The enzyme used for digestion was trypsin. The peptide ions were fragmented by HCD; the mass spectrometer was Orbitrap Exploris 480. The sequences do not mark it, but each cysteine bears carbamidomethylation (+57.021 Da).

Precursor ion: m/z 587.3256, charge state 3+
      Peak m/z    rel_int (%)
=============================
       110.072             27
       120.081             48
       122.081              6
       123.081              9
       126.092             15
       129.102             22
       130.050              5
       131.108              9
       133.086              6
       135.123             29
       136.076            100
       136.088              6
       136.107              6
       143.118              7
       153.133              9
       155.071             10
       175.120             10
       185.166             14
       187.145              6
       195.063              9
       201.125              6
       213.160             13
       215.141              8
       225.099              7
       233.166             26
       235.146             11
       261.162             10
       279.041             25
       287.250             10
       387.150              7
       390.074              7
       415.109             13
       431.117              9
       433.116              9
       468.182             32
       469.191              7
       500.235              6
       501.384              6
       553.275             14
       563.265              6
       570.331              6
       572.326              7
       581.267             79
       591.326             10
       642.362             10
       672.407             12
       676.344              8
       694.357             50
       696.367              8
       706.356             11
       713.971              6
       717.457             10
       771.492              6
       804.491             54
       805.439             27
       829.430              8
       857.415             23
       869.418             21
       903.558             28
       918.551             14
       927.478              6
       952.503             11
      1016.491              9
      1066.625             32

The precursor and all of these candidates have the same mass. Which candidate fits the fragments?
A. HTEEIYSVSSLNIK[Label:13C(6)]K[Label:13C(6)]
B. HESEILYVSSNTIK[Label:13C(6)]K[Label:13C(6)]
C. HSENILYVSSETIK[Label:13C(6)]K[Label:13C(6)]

C, i.e. HSENILYVSSETIK[Label:13C(6)]K[Label:13C(6)]. Matched ions (b and y): 2 for A, 3 for B and 12 for C.

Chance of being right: 0.99
Peak identities:
mz,ion
110.072,imm(H)
135.123,y1-18
136.076,imm(Y)
136.107,y1-17
153.133,y1
187.145,int TI-28
215.141,int TI
225.099,b2
287.250,y2
468.182,b4
501.384,y4
553.275,a5
563.265,b5-18
581.267,b5
676.344,b6-18
694.357,b6
717.457,y6
804.491,y7
857.415,b7
903.558,y8
1066.625,y9